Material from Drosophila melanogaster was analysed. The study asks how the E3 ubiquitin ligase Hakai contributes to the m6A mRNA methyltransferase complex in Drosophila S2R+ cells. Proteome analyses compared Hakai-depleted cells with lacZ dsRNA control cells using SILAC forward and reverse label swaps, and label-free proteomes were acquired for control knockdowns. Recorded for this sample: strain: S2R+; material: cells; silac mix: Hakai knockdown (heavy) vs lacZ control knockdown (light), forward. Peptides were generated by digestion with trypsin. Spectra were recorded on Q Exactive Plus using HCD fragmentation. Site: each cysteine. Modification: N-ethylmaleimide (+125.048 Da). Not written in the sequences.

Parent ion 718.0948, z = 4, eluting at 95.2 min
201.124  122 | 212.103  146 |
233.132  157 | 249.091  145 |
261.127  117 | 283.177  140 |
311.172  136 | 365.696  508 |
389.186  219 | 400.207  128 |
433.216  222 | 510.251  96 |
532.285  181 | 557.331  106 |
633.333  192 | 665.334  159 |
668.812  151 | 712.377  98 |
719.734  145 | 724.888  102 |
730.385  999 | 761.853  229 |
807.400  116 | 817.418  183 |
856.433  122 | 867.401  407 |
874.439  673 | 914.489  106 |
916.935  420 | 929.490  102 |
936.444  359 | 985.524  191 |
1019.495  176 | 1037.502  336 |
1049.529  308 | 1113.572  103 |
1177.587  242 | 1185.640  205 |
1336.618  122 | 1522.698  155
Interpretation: YKDHQFTVTTDWPGGVYGSPTVNGSR (90%)
Modifications: none
Calculated monoisotopic mass: 2868.3467 Da
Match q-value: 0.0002
Source protein: Sphingosine-1-phosphate lyase (Sply, Q9V7Y2)
Location: 360-385
Measured neutral mass: 2868.350 Da
Peaks accounted for: 201.124 (int TV); 212.103 (int PGG); 311.172 (int PGGV); 365.696 (y(7)++); 389.186 (b(3)-H2O); 400.207 (y(8)-H2O++); 433.216 (y(4)); 510.251 (b(8)++); 532.285 (y(5)); 633.333 (y(6)); 665.334 (y(14)-H2O++); 668.812 (b(11)++); 712.377 (y(7)-H2O); 730.385 (y(7)); 761.853 (b(12)++); 817.418 (y(8)); 856.433 (y(9)-H2O); 867.401 (b(15)++); 874.439 (y(9)); 916.935 (b(16)++); 1019.495 (b(8)); 1037.502 (y(10)); 1336.618 (b(11)); 1522.698 (b(12))